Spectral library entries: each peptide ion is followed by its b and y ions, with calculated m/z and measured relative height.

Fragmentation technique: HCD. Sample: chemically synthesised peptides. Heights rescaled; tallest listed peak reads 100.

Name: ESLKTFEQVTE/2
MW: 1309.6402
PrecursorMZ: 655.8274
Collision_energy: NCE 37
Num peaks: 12
148.060 57 y(1)+
217.082 8 b(2)+
249.108 100 y(2)+
330.166 7 b(3)+
348.177 1 y(3)+
458.261 6 b(4)+
559.309 10 b(5)+
706.377 9 b(6)+
835.420 16 b(7)+
963.478 15 b(8)+
981.489 1 y(8)+
1062.547 1 b(9)+

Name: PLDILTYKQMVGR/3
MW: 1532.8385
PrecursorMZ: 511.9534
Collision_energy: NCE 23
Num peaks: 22
175.119 1 y(1)+
211.144 13 b(2)+
232.140 2 y(2)+
295.658 1 y(5)++
326.171 7 b(3)+
331.209 4 y(3)+
359.705 3 y(6)++
439.255 4 b(4)+
462.249 8 y(4)+
491.761 7 y(8)++
536.805 3 b(9)++
548.303 10 y(9)++
552.339 3 b(5)+
590.308 16 y(5)+
602.326 1 b(10)++
604.845 14 y(10)++
662.358 100 y(11)++
718.403 16 y(6)+
718.900 49 y(12)++
816.450 1 b(7)+
881.466 3 y(7)+
982.514 2 y(8)+

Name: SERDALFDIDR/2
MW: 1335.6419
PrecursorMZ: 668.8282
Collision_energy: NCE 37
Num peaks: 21
175.119 100 y(1)+
217.082 15 b(2)+
280.127 1 b(5)++
290.146 7 y(2)+
373.183 10 b(3)+
403.230 76 y(3)+
467.717 2 b(8)++
488.210 19 b(4)+
518.257 11 y(4)+
559.247 7 b(5)+
560.791 16 y(9)++
625.312 1 y(10)++
665.325 24 y(5)+
672.331 19 b(6)+
778.409 15 y(6)+
819.400 8 b(7)+
849.446 25 y(7)+
934.427 90 b(8)+
964.473 24 y(8)+
1047.510 4 b(9)+
1162.537 24 b(10)+

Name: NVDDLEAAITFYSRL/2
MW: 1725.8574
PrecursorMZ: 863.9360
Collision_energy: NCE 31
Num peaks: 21
132.102 4 y(1)+
214.119 56 b(2)+
288.203 7 y(2)+
329.146 14 b(3)+
375.235 15 y(3)+
444.173 46 b(4)+
538.298 28 y(4)+
557.257 14 b(5)+
685.367 36 y(5)+
686.299 8 b(6)+
757.336 11 b(7)+
786.414 96 y(6)+
828.373 11 b(8)+
899.499 70 y(7)+
941.457 3 b(9)+
970.536 73 y(8)+
1041.573 100 y(9)+
1170.615 83 y(10)+
1283.699 25 y(11)+
1398.726 22 y(12)+
1513.753 59 y(13)+

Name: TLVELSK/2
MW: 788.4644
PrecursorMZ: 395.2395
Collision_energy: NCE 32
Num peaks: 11
147.113 18 y(1)+
215.139 37 b(2)+
234.145 60 y(2)+
288.174 1 y(5)++
314.207 2 b(3)+
344.716 1 y(6)++
347.229 47 y(3)+
443.250 1 b(4)+
476.271 32 y(4)+
575.340 100 y(5)+
688.424 11 y(6)+

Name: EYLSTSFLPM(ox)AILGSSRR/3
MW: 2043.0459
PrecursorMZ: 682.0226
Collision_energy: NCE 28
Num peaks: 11
175.119 2 y(1)+
293.113 35 b(2)+
406.197 6 b(3)+
493.229 1 b(4)+
552.303 19 y(10)++
608.845 11 y(11)++
682.379 77 y(12)++
725.895 50 y(13)++
776.419 46 y(14)++
819.935 100 y(15)++
876.477 47 y(16)++